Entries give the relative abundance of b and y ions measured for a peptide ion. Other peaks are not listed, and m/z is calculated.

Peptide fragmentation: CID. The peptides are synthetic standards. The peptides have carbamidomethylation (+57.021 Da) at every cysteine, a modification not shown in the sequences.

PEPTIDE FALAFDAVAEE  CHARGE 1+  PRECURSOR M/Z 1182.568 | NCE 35
* 518.246 -> 40 [y5]
* 550.302 -> 20 [b5]
* 633.273 -> 30 [y6]
* 665.329 -> 60 [b6]
* 736.366 -> 130 [b7]
* 780.341 -> 20 [y7]
* 835.435 -> 500 [b8]
* 851.378 -> 40 [y8]
* 906.472 -> 380 [b9]
* 964.462 -> 120 [y9]
* 1035.499 -> 1000 [y10]

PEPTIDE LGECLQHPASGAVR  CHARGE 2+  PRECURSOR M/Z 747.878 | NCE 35
* 274.187 -> 20 [y2]
* 300.155 -> 10 [b3]
* 345.224 -> 20 [y3]
* 402.246 -> 60 [y4]
* 460.186 -> 40 [b4]
* 489.278 -> 50 [y5]
* 560.315 -> 70 [y6]
* 573.270 -> 30 [b5]
* 575.769 -> 10 [b11 2+]
* 598.304 -> 210 [y11 2+]
* 657.368 -> 1000 [y7]
* 660.822 -> 20 [b13 2+]
* 662.825 -> 80 [y12 2+]
* 691.336 -> 100 [y13 2+]
* 701.329 -> 90 [b6]
* 794.427 -> 540 [y8]
* 838.388 -> 540 [b7]
* 922.485 -> 180 [y9]
* 935.440 -> 20 [b8]
* 1006.477 -> 50 [b9]
* 1035.569 -> 60 [y10]
* 1093.510 -> 30 [b10]
* 1195.600 -> 10 [y11]
* 1221.568 -> 20 [b12]
* 1320.636 -> 60 [b13]

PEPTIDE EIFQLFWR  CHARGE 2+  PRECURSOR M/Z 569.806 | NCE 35
* 175.119 -> 130 [y1]
* 243.134 -> 130 [b2]
* 311.179 -> 10 [y4 2+]
* 361.198 -> 790 [y2]
* 375.208 -> 180 [y5 2+]
* 390.202 -> 40 [b3]
* 448.742 -> 440 [y6 2+]
* 505.285 -> 80 [y7 2+]
* 508.267 -> 1000 [y3]
* 518.261 -> 70 [b4]
* 621.351 -> 620 [y4]
* 631.345 -> 160 [b5]
* 749.409 -> 260 [y5]
* 778.413 -> 110 [b6]
* 896.478 -> 400 [y6]
* 964.493 -> 100 [b7]

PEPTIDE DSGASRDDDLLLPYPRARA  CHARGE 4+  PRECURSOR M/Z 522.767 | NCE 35
* 203.066 -> 40 [b2]
* 331.125 -> 20 [b4]
* 352.882 -> 10 [y9 3+]
* 390.577 -> 20 [y10 3+]
* 415.735 -> 330 [y7 2+]
* 460.173 -> 20 [b9 2+]
* 472.277 -> 230 [y8 2+]
* 473.294 -> 120 [y4]
* 505.604 -> 40 [y13 3+]
* 528.819 -> 140 [y9 2+]
* 557.637 -> 20 [y14 3+]
* 573.257 -> 80 [b11 2+]
* 585.361 -> 50 [y10 2+]
* 586.648 -> 100 [y15 3+]
* 610.327 -> 100 [y16 3+]
* 629.799 -> 1000 [b12 2+]
* 642.875 -> 30 [y11 2+]
* 658.345 -> 20 [y18 3+]
* 919.339 -> 10 [b9]
* 1032.423 -> 10 [b10]

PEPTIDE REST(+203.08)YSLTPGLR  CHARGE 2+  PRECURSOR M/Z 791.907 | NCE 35
* 286.151 -> 80 [b2]
* 288.203 -> 20 [y2]
* 345.224 -> 30 [y3]
* 372.224 -> 10 [y7 2+]
* 373.183 -> 10 [b3]
* 442.277 -> 500 [y4]
* 464.206 -> 10 [b6 2+]
* 543.325 -> 130 [y5]
* 571.272 -> 20 [b8 2+]
* 605.819 -> 20 [y9 2+]
* 648.309 -> 10 [b10 2+]
* 649.335 -> 30 [y10 2+]
* 656.409 -> 120 [y6]
* 677.310 -> 60 [b4]
* 704.851 -> 30 [b11 2+]
* 713.857 -> 20 [y11 2+]
* 743.441 -> 230 [y7]
* 840.373 -> 60 [b5]
* 906.504 -> 180 [y8]
* 927.405 -> 80 [b6]
* 1040.490 -> 190 [b7]
* 1141.537 -> 1000 [b8]
* 1295.611 -> 170 [b10]
* 1297.663 -> 220 [y10]
* 1408.695 -> 600 [b11]
* 1426.706 -> 430 [y11]

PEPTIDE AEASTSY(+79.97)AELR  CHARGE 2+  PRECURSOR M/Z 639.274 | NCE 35
* 201.087 -> 380 [b2]
* 272.124 -> 440 [b3]
* 288.203 -> 280 [y2]
* 359.156 -> 210 [b4]
* 409.676 -> 40 [y6 2+]
* 417.246 -> 150 [y3]
* 460.204 -> 230 [b5]
* 488.283 -> 340 [y4]
* 503.716 -> 90 [y8 2+]
* 539.234 -> 900 [y9 2+]
* 547.236 -> 70 [b6]
* 603.756 -> 110 [y10 2+]
* 731.312 -> 580 [y5]
* 790.266 -> 120 [b7]
* 818.344 -> 1000 [y6]
* 861.303 -> 80 [b8]
* 919.392 -> 900 [y7]
* 990.345 -> 200 [b9]
* 1006.424 -> 900 [y8]
* 1077.461 -> 530 [y9]
* 1103.429 -> 200 [b10]

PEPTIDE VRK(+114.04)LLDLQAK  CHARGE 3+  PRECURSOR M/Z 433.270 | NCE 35
* 128.592 -> 20 [b2 2+]
* 147.113 -> 10 [y1]
* 218.150 -> 30 [y2]
* 230.150 -> 10 [y4 2+]
* 249.661 -> 20 [b3 2+]
* 256.177 -> 60 [b2]
* 287.663 -> 20 [y5 2+]
* 306.203 -> 520 [b4 2+]
* 344.205 -> 130 [y6 2+]
* 346.208 -> 50 [y3]
* 362.745 -> 980 [b5 2+]
* 400.747 -> 30 [y7 2+]
* 420.259 -> 240 [b6 2+]
* 459.293 -> 290 [y4]
* 476.801 -> 70 [b7 2+]
* 498.315 -> 90 [b3]
* 521.816 -> 60 [y8 2+]
* 540.830 -> 80 [b8 2+]
* 574.320 -> 1000 [y5]
* 576.348 -> 100 [b9 2+]
* 599.867 -> 80 [y9 2+]
* 611.399 -> 160 [b4]
* 687.404 -> 440 [y6]
* 724.483 -> 30 [b5]
* 800.488 -> 10 [y7]

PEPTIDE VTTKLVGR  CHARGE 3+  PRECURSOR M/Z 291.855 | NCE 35
* 201.123 -> 130 [b2]
* 222.650 -> 30 [y4 2+]
* 232.140 -> 60 [y2]
* 272.179 -> 20 [b5 2+]
* 321.713 -> 20 [b6 2+]
* 331.209 -> 50 [y3]
* 337.221 -> 590 [y6 2+]
* 387.745 -> 1000 [y7 2+]
* 444.293 -> 50 [y4]

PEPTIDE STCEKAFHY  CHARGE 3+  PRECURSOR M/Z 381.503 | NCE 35
* 182.081 -> 138 [y1]
* 189.087 -> 106 [b2]
* 269.126 -> 74 [y4 2+]
* 303.631 -> 21 [b5 2+]
* 319.140 -> 43 [y2]
* 333.174 -> 53 [y5 2+]
* 339.150 -> 11 [b6 2+]
* 349.118 -> 21 [b3]
* 397.695 -> 32 [y6 2+]
* 466.208 -> 53 [y3]
* 478.160 -> 1000 [b4]
* 481.213 -> 213 [b8 2+]
* 528.234 -> 458 [y8 2+]
* 537.246 -> 64 [y4]

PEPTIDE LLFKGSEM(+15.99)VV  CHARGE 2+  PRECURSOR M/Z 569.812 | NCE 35
* 217.155 -> 60 [y2]
* 227.175 -> 120 [b2]
* 364.190 -> 40 [y3]
* 374.244 -> 40 [b3]
* 456.728 -> 80 [y8 2+]
* 461.739 -> 460 [b8 2+]
* 493.233 -> 50 [y4]
* 502.339 -> 260 [b4]
* 511.273 -> 1000 [b9 2+]
* 513.270 -> 50 [y9 2+]
* 637.286 -> 60 [y6]
* 646.392 -> 30 [b6]
* 765.381 -> 60 [y7]
* 775.435 -> 60 [b7]
* 912.450 -> 370 [y8]
* 922.470 -> 500 [b8]
* 1021.539 -> 150 [b9]

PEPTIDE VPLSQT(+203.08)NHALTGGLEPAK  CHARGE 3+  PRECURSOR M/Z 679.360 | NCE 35
* 197.128 -> 67 [b2]
* 279.168 -> 22 [y5 2+]
* 310.213 -> 89 [b3]
* 315.203 -> 378 [y3]
* 386.714 -> 67 [y8 2+]
* 397.245 -> 67 [b4]
* 443.256 -> 44 [y9 2+]
* 444.245 -> 111 [y4]
* 525.303 -> 67 [b5]
* 540.770 -> 222 [b8 2+]
* 547.304 -> 89 [y11 2+]
* 557.329 -> 67 [y5]
* 576.288 -> 622 [b9 2+]
* 604.325 -> 133 [y12 2+]
* 614.351 -> 333 [y6]
* 632.830 -> 422 [b10 2+]
* 671.372 -> 1000 [y7]
* 740.376 -> 89 [b13 2+]
* 756.389 -> 89 [y13 2+]
* 772.420 -> 800 [y8]
* 796.918 -> 22 [b14 2+]
* 820.418 -> 511 [y14 2+]
* 829.430 -> 67 [b6]
* 861.439 -> 111 [b15 2+]
* 863.934 -> 778 [y15 2+]
* 885.504 -> 778 [y9]
* 909.965 -> 200 [b16 2+]
* 920.476 -> 978 [y16 2+]
* 943.473 -> 44 [b7]
* 945.484 -> 89 [b17 2+]
* 956.541 -> 267 [y10]
* 969.002 -> 267 [y17 2+]
* 1080.532 -> 89 [b8]
* 1093.600 -> 44 [y11]
* 1207.643 -> 44 [y12]